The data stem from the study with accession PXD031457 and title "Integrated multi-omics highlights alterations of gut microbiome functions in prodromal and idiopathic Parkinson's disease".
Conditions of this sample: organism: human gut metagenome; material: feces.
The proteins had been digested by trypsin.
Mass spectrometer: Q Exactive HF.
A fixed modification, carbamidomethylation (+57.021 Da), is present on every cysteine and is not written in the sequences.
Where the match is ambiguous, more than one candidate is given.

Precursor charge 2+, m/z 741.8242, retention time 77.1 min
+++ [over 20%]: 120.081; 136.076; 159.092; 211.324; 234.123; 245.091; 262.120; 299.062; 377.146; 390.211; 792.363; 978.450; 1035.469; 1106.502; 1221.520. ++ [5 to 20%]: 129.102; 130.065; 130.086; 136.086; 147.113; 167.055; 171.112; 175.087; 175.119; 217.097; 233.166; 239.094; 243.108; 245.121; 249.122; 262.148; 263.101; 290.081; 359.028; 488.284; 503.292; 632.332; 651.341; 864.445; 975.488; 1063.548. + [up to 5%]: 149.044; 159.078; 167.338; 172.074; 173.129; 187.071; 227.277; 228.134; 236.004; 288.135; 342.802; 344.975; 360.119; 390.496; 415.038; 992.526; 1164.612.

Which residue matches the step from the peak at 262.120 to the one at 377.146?
A residue mass of 115.027, that of aspartate (D), matches the observed gap of 115.026.

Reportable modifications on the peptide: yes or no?
Negative.

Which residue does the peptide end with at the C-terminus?
Residue: arginine (R).

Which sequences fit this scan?
NFDAGWCEIGASR (prob. 99%)

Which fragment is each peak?
120.081 [imm. F] | 159.078 [internal AS] | 159.092 [imm. W] | 171.112 [internal IG] | 175.119 [y1] | 187.071 [internal DA] | 234.123 [a2] | 245.091 [b2-NH3] | 245.121 [y2-NH3] | 262.120 [b2] | 262.148 [y2] | 263.101 [internal FD] | 290.081 [internal CE] | 360.119 [b3-NH3] | 377.146 [b3] | 390.211 [y4] | 503.292 [y5] | 632.332 [y6] | 792.363 [y7] | 978.450 [y8] | 1035.469 [y9] | 1106.502 [y10] | 1221.520 [b11]

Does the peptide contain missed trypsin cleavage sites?
Zero.

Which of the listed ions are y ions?
y1, y2, y4, y5, y6, y7, y8, y9 and y10.